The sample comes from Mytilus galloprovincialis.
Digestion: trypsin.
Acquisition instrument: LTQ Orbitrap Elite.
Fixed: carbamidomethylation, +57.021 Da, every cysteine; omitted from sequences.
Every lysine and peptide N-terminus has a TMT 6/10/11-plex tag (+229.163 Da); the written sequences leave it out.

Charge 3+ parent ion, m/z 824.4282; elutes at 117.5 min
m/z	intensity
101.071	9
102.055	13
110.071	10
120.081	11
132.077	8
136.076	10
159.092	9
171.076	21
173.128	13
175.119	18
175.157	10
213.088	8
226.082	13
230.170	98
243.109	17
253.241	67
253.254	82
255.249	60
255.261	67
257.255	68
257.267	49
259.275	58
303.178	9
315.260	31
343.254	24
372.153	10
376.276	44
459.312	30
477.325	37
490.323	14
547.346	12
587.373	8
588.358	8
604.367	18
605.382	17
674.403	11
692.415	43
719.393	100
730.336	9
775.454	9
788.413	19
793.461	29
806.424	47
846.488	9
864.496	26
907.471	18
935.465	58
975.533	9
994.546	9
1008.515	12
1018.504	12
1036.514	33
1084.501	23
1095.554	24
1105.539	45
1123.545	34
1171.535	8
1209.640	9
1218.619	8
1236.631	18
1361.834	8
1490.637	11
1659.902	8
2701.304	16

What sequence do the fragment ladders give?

Taking the precursor at m/z 824.4282 with its charge of 3+, we get a neutral mass of 2470.263 Da.

The y ladder begins at 19.018 (water plus a proton) and is read from the C-terminus:
y1 376.276: +357.258 = K(+229.16)
y2 477.325: +101.049 = T
y3 605.382: +128.057 = Q
y4 692.415: +87.033 = S
y5 793.461: +101.046 = T
y6 864.496: +71.035 = A
Remaining mass between the last y ion and MH+: 1606.77 = a gap (residues unknown)

b series, N-terminal residue first, counted from a proton (1.007):
b1 343.254: +342.247 = L/I with the terminal +229.16
b2 490.323: +147.069 = F
b3 547.346: +57.023 = G
b4 604.367: +57.021 = G
b5 719.393: +115.026 = D
b6 806.424: +87.031 = S
b7 935.465: +129.041 = E
b8 1036.514: +101.049 = T
b9 1123.545: +87.031 = S
b10 1236.631: +113.086 = L/I

b 1236.631 plus y 864.496 differs from the neutral mass plus two protons by 371.15 = a gap (residues unknown)

Result: LFGGDSETSL[371.15 Da]ATSQTK, incomplete where a mass is shown. L = Leu or Ile.

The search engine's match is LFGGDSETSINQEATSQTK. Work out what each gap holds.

371.15 = NQE (calculated 371.144)
The peptide's calculated mass is 2470.259 Da.

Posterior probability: 99%
Annotation:
mz,ion
101.07,imm(Q)
102.06,imm(E)
120.08,imm(F)
230.17,tag ion
243.11,internal NQ
315.26,a1
343.25,b1
372.15,internal NQE
376.28,y1
459.31,y2-18
477.33,y2
490.32,b2
547.35,b3
587.37,y3-18
588.36,y3-17
604.37,b4
605.38,y3
674.40,y4-18
692.42,y4
719.39,b5
775.45,y5-18
788.41,b6-18
793.46,y5
806.42,b6
846.49,y6-18
864.50,y6
907.47,a7
935.47,b7
975.53,y7-18
1008.52,a8
1018.50,b8-18
1036.51,b8
1095.55,a9
1105.54,b9-18
1123.55,b9
1218.62,b10-18
1236.63,b10